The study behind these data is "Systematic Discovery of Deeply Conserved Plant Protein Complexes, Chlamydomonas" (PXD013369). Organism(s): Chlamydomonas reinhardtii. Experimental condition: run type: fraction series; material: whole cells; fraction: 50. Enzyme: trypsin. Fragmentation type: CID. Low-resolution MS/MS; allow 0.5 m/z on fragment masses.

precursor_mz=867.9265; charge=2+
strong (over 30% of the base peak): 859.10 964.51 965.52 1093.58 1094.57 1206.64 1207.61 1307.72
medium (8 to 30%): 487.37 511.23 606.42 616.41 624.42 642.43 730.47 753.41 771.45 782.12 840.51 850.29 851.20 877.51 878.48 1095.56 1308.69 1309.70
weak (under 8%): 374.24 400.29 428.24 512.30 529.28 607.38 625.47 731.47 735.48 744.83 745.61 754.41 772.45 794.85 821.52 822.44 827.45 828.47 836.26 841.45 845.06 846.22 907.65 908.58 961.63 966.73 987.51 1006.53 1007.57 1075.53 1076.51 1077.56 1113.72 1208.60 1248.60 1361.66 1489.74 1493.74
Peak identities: y3 374.24, y4 487.37, y5 616.41, y6 730.47, y7 877.51, y8 964.51, y9 1093.58, y10 1206.64, y11 1307.72, y12 1493.74, b4 428.24, b5 529.28, b6 642.43, b7 771.45, b11 1248.60, b12 1361.66, b13 1489.74, y9-H2O 1075.53, y9-NH3 1076.51, y13-H2O++ 782.12, b5-H2O 511.23, b6-H2O 624.42, b7-H2O 753.41, b8-H2O 840.51, b9-H2O 987.51, a4 400.29, p-H2O++ 859.10, b6-H2O isotope 625.47, y6 isotope 731.47, b7 isotope 772.45, y7 isotope 878.48, y8 isotope 965.52, y9-NH3 isotope 1077.56, y9 isotope 1094.57, y10 isotope 1207.61, y11 isotope 1308.69
Putative IDs:
1. PGSWTIESFNELQAR (confident, 99%)
Mods: none; Formula: C77H115N21O25; Monoisotopic mass: 1733.8373 Da; Intensity explained: 78%; Bond coverage: 11 of 14; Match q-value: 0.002; Protein: Uncharacterized protein (CHLRE_06g264350v5, A8HWZ6); Protein positions: 143-157; Protein's organism: Chlamydomonas reinhardtii; Measured neutral mass: 1733.838 Da